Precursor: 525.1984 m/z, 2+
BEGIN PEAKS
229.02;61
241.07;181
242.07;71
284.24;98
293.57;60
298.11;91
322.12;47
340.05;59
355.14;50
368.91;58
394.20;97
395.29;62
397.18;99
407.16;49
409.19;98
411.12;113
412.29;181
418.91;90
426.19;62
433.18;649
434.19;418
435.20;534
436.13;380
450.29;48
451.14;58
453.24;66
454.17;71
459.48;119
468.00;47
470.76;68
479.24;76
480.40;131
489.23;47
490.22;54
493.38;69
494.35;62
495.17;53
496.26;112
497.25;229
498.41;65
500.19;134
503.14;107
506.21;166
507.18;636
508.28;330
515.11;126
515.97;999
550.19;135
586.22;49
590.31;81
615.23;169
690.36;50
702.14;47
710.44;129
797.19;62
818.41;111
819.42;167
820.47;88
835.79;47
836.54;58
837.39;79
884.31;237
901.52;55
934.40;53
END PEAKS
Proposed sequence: TDAFDC[Carbamidomethyl]SSF
Estimated probability: 98%
Modified residues: carbamidomethylation on C6
Calculated mass: 1048.3808 Da
Mass error: +1.4 ppm
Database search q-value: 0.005
From protein: Peptidoglycan endopeptidase LytE (HNR31_002830, A0A7V9Z8J9)
Residues: 264-272
Stretches of unproven order: T1-F4
Ion assignments:
322.12: y3-H2O
340.05: y3
407.16: a4
435.20: b4
500.19: y4
515.97: parent-H2O^2
550.19: b5
615.23: y5
797.19: b7
884.31: b8

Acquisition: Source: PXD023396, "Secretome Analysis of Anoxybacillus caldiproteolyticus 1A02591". The sample was prepared from Thermaerobacillus caldiproteolyticus. The sample: strain: 1A02591; material: culture supernatant (secretome); medium: casein medium (0.3% casein, 0.2% yeast extract, artificial seawater, pH 7.5); time: 12 h growth at 55°C; extract: TCA/acetone precipitated proteins, trypsin digest; genome: JAEILW000000000. The protease here was trypsin. Mass spectrometer: LTQ Orbitrap Elite. Fragmentation method: CID. Fragment masses are of low resolution, good to about 0.5 m/z.